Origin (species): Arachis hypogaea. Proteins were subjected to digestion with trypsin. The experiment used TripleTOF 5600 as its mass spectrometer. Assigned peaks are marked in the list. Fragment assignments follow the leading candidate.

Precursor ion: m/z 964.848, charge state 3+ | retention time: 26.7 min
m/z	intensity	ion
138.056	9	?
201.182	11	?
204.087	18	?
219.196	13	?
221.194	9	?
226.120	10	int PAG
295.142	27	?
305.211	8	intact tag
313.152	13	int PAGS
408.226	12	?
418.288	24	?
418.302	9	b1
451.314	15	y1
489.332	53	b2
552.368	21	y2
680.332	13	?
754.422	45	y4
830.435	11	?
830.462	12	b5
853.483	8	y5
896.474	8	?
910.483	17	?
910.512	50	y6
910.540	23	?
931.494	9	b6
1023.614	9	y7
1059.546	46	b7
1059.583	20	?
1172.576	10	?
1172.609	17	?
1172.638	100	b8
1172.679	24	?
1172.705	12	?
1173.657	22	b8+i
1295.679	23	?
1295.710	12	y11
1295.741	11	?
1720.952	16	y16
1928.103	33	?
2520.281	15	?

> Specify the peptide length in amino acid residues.
Its length is 24 residues.

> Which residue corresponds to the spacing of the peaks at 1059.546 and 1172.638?
Between the peaks lies a gap of 113.092, matching leucine or isoleucine (L/I), for which the residue mass is 113.084.

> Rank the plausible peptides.
[+304.2054]-IAPEDTQIPAGSIGGGTLGVSDTK[+304.2054] (confidence 99%)

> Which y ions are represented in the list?
y1, y2, y4, y5, y6, y7, y11 and y16.

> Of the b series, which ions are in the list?
b1, b2, b5, b6, b7 and b8.